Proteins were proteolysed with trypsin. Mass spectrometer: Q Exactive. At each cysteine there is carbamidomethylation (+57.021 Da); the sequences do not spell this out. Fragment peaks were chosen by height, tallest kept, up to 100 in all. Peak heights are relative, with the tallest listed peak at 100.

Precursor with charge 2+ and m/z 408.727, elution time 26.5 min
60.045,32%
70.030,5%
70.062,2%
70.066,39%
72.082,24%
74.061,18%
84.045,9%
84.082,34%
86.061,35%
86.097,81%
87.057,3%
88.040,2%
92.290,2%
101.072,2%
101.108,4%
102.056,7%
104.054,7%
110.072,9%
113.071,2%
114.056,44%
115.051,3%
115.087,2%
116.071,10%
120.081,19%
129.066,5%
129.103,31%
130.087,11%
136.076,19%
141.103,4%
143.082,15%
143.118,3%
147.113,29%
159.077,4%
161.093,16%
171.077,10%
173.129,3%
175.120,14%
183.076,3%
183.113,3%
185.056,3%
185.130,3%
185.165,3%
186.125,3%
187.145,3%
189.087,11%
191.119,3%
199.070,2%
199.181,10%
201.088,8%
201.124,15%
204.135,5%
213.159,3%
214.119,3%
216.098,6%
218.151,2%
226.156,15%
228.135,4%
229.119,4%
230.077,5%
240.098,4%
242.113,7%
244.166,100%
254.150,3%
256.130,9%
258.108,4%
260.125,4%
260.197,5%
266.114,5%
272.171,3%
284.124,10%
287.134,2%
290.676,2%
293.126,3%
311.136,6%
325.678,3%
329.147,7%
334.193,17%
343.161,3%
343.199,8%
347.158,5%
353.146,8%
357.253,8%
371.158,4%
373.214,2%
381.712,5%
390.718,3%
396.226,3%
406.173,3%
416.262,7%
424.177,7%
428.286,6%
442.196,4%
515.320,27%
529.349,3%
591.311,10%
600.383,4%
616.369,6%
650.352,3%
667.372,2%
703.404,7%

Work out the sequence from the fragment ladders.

Taking the precursor at m/z 408.727 with its charge of 2+, we get a neutral mass of 815.439 Da.

With water plus a proton (19.018) as the starting point, the y ladder from the C-terminus reads:
y1 147.113: +128.095 = K
y2 244.166: +97.053 = P
y3 357.253: +113.087 = L/I
y4 428.286: +71.033 = A
y5 515.320: +87.034 = S
y6 616.369: +101.049 = T
y7 703.404: +87.035 = S
Gap between the last y ion and the whole peptide (MH+): 113.04 = A with the terminal +42.01

b series, reading in from the N-terminus, initial value a proton (1.007):
b1 114.056: +113.049 = A with the terminal +42.01
b2 201.088: +87.032 = S

The peptide [Acetyl]-ASTSALPK is the match, with a theoretical mass of 815.439 Da. The ladders do not distinguish L from I.

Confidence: 0.99
Identified fragments: immonium S (60.045) | immonium P (70.066) | immonium T (74.061) | immonium K-NH3 (84.082) | a1 (86.061) | immonium L/I (86.097) | immonium K (101.108) | b1 (114.056) | y1-H2O (129.103) | y1-NH3 (130.087) | y1 (147.113) | SA internal (159.077) | ST-CO internal (161.093) | ST-H2O internal (171.077) | b2-H2O (183.076) | AL internal (185.130) | ST internal (189.087) | b2 (201.088) | y2-H2O (226.156) | TSA-H2O internal (242.113) | y2 (244.166) | TSA internal (260.125) | b3-H2O (284.124) | y7-H2O++ (343.199) | STSA internal (347.158) | y3 (357.253) | b4-H2O (371.158) | y4 (428.286) | b5-H2O (442.196) | y5 (515.320) | y6 (616.369) | y7 (703.404)